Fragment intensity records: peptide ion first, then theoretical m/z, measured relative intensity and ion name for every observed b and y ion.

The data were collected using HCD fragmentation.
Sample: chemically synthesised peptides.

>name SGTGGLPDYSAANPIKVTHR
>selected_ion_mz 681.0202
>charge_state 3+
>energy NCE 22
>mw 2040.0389
#MZ  relative abundance  ion
145.061  8  b2
175.119  6  y1
246.108  35  b3
303.130  11  b4
360.151  20  b5
413.226  4  y3
425.767  6  y7^2+
473.235  113  b6
512.294  3  y4
553.825  5  y10^2+
570.288  3  b7
597.341  14  y11^2+
640.389  4  y5
678.873  28  y12^2+
736.386  15  y13^2+
784.913  1000  y14^2+
841.455  44  y15^2+
850.526  9  y7
869.965  75  y16^2+
898.476  124  y17^2+
949.000  12  y18^2+

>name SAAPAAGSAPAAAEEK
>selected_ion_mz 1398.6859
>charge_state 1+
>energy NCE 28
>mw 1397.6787
#MZ  relative abundance  ion
327.166  13  b4
398.203  22  b5
405.198  15  y3
469.241  51  b6
476.235  32  y4
526.262  60  b7
547.272  52  y5
613.294  41  b8
618.309  11  y6
684.331  137  b9
715.362  1000  y7
781.384  26  b10
786.399  169  y8
852.421  53  b11
873.431  87  y9
923.458  88  b12
930.453  213  y10
994.495  69  b13
1001.490  134  y11
1072.527  19  y12
1123.538  64  b14
1169.580  416  y13
1240.617  136  y14
1252.580  47  b15
1311.654  12  y15

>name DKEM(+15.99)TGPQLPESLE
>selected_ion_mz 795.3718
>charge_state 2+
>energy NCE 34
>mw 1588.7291
#MZ  relative abundance  ion
148.060  329  y1
244.129  82  b2
261.145  298  y2
348.177  116  y3
373.172  47  b3
452.197  59  b8^2+
477.219  49  y4
508.740  68  b9^2+
520.207  97  b4
557.266  77  b10^2+
574.272  1000  y5
621.255  77  b5
621.787  9  b11^2+
665.303  24  b12^2+
678.276  78  b6
687.356  127  y6
775.329  18  b7
903.388  223  b8
912.467  29  y8
969.489  12  y9
1016.472  496  b9
1242.567  33  b11
1329.599  20  b12

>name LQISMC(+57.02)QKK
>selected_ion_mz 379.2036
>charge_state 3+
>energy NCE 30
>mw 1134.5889
#MZ  relative abundance  ion
147.113  240  y1
242.150  262  b2
275.208  181  y2
282.152  40  y4^2+
347.672  171  y5^2+
355.234  8  b3
391.188  480  y6^2+
403.266  103  y3
447.730  133  y7^2+
511.760  8  y8^2+
563.297  561  y4
694.337  339  y5
781.370  1000  y6
894.454  38  y7

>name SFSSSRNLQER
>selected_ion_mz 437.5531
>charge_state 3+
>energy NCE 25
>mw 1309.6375
#MZ  relative abundance  ion
175.119  33  y1
235.108  81  b2
304.162  8  y2
322.140  7  b3
408.228  5  y6^2+
432.220  86  y3
440.220  3  b8^2+
451.744  19  y7^2+
495.260  108  y8^2+
504.249  4  b9^2+
538.776  1000  y9^2+
545.304  5  y4
612.310  45  y10^2+
659.347  8  y5

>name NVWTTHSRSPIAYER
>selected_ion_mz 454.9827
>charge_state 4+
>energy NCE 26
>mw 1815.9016
#MZ  relative abundance  ion
175.119  71  y1
214.119  115  b2
234.116  39  y3^2+
269.635  28  y4^2+
304.162  100  y2
374.703  12  y6^2+
405.879  136  y10^3+
439.562  156  y11^3+
467.225  309  y3
473.244  541  y12^3+
496.270  32  y8^2+
535.262  1000  b9^2+
535.271  1000  y13^3+
538.262  465  y4
539.786  238  y9^2+
568.294  96  y14^3+
602.293  82  b5
608.315  191  y10^2+
651.346  31  y5
658.839  444  y11^2+
709.363  475  y12^2+
748.399  58  y6
802.402  34  y13^2+
835.431  9  y7